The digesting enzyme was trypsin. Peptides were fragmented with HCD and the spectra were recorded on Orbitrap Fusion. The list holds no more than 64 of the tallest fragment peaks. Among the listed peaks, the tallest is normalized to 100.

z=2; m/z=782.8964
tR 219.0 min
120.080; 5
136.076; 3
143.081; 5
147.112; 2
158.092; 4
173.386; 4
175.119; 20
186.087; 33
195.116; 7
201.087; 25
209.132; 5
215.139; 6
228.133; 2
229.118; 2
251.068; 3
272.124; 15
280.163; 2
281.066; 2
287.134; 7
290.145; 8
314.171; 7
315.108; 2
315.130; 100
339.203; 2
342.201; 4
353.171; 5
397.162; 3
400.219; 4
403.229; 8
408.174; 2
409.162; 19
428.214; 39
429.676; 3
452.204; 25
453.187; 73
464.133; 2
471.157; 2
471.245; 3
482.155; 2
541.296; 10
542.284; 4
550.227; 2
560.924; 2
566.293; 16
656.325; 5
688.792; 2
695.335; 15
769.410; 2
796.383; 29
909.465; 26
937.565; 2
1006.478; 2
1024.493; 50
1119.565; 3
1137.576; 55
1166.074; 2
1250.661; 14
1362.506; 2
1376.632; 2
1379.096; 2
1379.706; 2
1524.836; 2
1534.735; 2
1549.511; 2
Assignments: 136.076 is Imm-Y, 158.092 is a2, 175.119 is y1, 186.087 is b2, 201.087 is internal-AE, 215.139 is internal-LT, 229.118 is internal-LD, 287.134 is a3, 290.145 is y2, 314.171 is internal-AEI, 315.130 is b3, 342.201 is internal-ILD, 400.219 is a4, 403.229 is y3, 428.214 is b4, 471.245 is internal-EILD, 541.296 is b5, 566.293 is y4, 656.325 is b6, 695.335 is y5, 769.410 is b7, 796.383 is y6, 909.465 is y7, 1006.478 is y8-18, 1024.493 is y8, 1119.565 is y9-18, 1137.576 is y9, 1250.661 is y10, 1379.706 is y11
Ranked matches:
1. [+43.0058]-AAEILDLTEYLDR: 90%
Modified residues: carbamylation on the N-terminus; Explained intensity: 70%; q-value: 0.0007; Precursor neutral mass: 1563.778 Da; Stretches of unproven order: A1-A2